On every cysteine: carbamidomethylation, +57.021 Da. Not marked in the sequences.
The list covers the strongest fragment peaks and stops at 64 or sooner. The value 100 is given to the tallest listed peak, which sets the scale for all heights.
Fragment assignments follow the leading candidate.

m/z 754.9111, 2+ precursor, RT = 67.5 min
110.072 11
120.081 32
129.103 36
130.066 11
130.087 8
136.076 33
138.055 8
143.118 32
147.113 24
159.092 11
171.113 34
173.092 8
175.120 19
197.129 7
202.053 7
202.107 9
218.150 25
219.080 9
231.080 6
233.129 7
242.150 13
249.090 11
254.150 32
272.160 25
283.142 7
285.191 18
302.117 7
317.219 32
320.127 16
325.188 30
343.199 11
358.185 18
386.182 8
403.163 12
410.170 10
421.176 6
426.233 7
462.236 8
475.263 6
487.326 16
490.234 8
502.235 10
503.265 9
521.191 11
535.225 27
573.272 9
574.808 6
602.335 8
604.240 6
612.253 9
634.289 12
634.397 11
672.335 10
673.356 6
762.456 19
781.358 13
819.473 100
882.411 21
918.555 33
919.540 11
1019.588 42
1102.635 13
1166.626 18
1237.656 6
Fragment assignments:
m/z 120.081: F immonium
m/z 129.103: y1-H2O+
m/z 130.087: y1-NH3+
m/z 143.118: a2+
m/z 147.113: y1+
m/z 171.113: b2+
m/z 173.092: TA internal
m/z 218.150: y2+
m/z 219.080: AM[Oxidation] internal
m/z 231.080: M[Oxidation]T-H2O internal
m/z 249.090: M[Oxidation]T internal
m/z 254.150: b3-H2O+
m/z 272.160: b3+
m/z 302.117: TAM[Oxidation]-H2O internal
m/z 317.219: y3+
m/z 320.127: TAM[Oxidation] internal
m/z 325.188: b4-H2O+
m/z 343.199: b4+
m/z 421.176: TAM[Oxidation]T internal
m/z 426.233: b5-CH4SO+
m/z 462.236: a5+
m/z 487.326: y5+
m/z 490.234: b5+
m/z 573.272: b6-H2O+
m/z 574.808: y12-H2O++
m/z 634.397: y6+
m/z 672.335: b7-H2O+
m/z 762.456: y8+
m/z 819.473: y9+
m/z 1019.588: y11+
m/z 1166.626: y12+
m/z 1237.656: y13+
Peptide call: GITAM[Oxidation]TVGGAFGIVAK
Chance of being right: 0.99
Elemental formula: C67H113N17O20S | Mass error: +0.5 ppm | Explained intensity: 62% | Protein's organism: Ectocarpus siliculosus | Neutral mass: 1507.808 Da | Order taken from the database: G1-I2, T6-V7, G9-A10, G12-I13

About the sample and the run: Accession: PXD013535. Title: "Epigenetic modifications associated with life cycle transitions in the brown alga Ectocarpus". Source species: Ectocarpus siliculosus. Sample conditions: strain: Ec32; material: histones from isolated nuclei; extract: acid-extracted histones, SDS-PAGE gel band, protease digest. The digestion used trypsin. Which instrument and fragmentation? Q Exactive HF-X and HCD.